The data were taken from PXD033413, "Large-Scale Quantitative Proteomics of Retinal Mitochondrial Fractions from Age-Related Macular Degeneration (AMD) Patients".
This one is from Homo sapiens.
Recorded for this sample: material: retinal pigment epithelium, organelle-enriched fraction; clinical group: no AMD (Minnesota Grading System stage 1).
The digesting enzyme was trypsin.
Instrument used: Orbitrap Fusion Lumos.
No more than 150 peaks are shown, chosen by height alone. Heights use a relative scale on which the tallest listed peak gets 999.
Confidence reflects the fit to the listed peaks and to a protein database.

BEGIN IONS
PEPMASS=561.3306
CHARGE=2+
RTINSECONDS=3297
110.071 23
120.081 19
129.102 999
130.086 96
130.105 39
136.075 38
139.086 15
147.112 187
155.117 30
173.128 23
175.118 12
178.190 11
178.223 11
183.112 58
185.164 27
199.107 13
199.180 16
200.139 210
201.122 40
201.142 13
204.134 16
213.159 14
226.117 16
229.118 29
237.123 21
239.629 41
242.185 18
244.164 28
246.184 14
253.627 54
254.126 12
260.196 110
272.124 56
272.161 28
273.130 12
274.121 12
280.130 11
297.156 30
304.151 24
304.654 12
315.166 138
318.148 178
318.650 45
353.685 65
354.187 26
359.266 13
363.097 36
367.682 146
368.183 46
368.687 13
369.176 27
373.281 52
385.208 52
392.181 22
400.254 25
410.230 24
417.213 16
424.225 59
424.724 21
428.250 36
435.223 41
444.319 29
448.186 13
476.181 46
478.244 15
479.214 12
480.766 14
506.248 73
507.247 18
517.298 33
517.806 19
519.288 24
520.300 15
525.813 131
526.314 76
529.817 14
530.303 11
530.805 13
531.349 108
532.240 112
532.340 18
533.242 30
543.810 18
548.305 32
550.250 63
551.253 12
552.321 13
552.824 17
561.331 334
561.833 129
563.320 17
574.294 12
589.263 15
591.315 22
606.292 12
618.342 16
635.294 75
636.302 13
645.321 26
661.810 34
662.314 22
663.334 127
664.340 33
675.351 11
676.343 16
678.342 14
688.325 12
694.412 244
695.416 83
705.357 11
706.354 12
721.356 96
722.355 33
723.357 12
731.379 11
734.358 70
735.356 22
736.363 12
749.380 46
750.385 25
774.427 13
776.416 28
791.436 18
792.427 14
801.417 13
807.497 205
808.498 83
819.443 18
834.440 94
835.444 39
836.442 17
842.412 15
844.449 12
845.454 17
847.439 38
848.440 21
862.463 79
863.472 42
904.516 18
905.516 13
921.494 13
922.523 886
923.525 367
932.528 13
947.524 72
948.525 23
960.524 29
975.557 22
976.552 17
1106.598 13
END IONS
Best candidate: AKDLYSALIK
Chance of being right: 0.99
Could also be: nothing close
Calculated mass: 1120.6492 Da
Share of listed intensity explained: 63%
Bonds covered: 9 of 9
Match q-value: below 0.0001
From protein: CAAX prenyl protease 1 homolog (ZMPSTE24, O75844)
Protein positions: 428-437
Protein's organism: Homo sapiens
Precursor neutral mass: 1120.647 Da
Order taken from the database: none
Identified fragments:
* 129.102 = y1-18
* 130.086 = y1-17
* 130.105 = y1-18 iso1
* 136.075 = imm(Y)
* 147.112 = y1
* 183.112 = b2-17
* 200.139 = b2
* 201.122 = internal DL-28
* 201.142 = b2 iso1
* 229.118 = internal DL
* 242.185 = y2-18
* 260.196 = y2
* 272.161 = internal SAL
* 297.156 = b3-18
* 315.166 = b3
* 373.281 = y3
* 392.181 = internal DLY
* 400.254 = a4
* 428.250 = b4
* 435.223 = internal LYSA
* 444.319 = y4
* 479.214 = internal DLYS
* 517.298 = y9-17(2+)
* 525.813 = y9(2+)
* 526.314 = y9(2+) iso1
* 531.349 = y5
* 552.321 = p-18(2+)
* 552.824 = p-18(2+) iso1
* 561.331 = p(2+)
* 561.833 = p(2+) iso1
* 563.320 = a5
* 591.315 = b5
* 678.342 = b6
* 694.412 = y6
* 695.416 = y6 iso1
* 749.380 = b7
* 750.385 = b7 iso1
* 807.497 = y7
* 808.498 = y7 iso1
* 844.449 = b8-18
* 862.463 = b8
* 863.472 = b8 iso1
* 904.516 = y8-18
* 905.516 = y8-18 iso1
* 922.523 = y8
* 923.525 = y8 iso1
* 975.557 = b9
* 976.552 = b9 iso1
Probable co-eluting peptide: DRPHEVLLC[Carbamidomethyl]SDLVK/3 at m/z 560.96, with y3 359.266, b4 506.248, y6 721.356, b6 734.358, y7 834.440, b7 847.439, y8 947.524, b8 960.524